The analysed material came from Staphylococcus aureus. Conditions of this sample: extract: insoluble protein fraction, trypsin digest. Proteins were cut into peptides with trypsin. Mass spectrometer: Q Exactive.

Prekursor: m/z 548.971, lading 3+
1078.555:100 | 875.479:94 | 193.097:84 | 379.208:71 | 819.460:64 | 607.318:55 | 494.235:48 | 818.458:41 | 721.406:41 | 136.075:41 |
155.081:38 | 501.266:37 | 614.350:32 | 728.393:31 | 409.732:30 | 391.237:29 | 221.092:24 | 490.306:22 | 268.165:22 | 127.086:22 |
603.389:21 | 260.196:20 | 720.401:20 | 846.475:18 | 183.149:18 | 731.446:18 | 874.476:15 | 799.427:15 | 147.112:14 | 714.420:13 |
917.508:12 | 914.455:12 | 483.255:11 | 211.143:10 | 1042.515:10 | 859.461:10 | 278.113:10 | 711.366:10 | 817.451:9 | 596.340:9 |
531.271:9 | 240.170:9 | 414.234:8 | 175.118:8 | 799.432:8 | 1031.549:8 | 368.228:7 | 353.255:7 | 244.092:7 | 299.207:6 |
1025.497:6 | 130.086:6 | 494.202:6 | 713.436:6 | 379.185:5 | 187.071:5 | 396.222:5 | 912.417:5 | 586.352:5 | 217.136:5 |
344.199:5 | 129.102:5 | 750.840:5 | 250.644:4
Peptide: KGLDSLNADQLVMLK (prob. 99%)
Modifications: none
Elemental formula: C71H125N19O23S
Calculated mass: 1643.8916 Da
Explained intensity: 28%
Backbone bonds with an ion: 12 of 14
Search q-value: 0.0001
Protein match: Fructose-bisphosphate aldolase class 1 (fda, P67472)
Location: 198-212
Taxon: Staphylococcus aureus
Precursor neutral mass: 1643.891 Da
Order not shown by the fragments: K1-L3
Assigned peaks:
| m/z | ion |
|---|---|
| 129.102 | y1-H2O |
| 130.086 | y1-NH3 |
| 147.112 | y1 |
| 260.196 | y2 |
| 299.207 | b3 |
| 344.199 | int. LVM |
| 391.237 | y3 |
| 396.222 | b4-H2O |
| 414.234 | b4 |
| 483.255 | b5-H2O |
| 490.306 | y4 |
| 501.266 | b5 |
| 586.352 | a6 |
| 596.340 | b6-H2O |
| 603.389 | y5 |
| 614.350 | b6 |
| 711.366 | b7-NH3 |
| 714.420 | y6-NH3 |
| 728.393 | b7 |
| 731.446 | y6 |
| 799.432 | b8 |
| 846.475 | y7 |
| 914.455 | b9 |
| 917.508 | y8 |
| 1025.497 | b10-NH3 |
| 1031.549 | y9 |
| 1042.515 | b10 |
Probably mixed in: GYGPLLDGFR/2 at m/z 547.79, with y1 175.118, b2 221.092, b3 278.113, y3 379.208, y4 494.235, y5 607.318, y6 720.401, y7 817.451, y8 874.476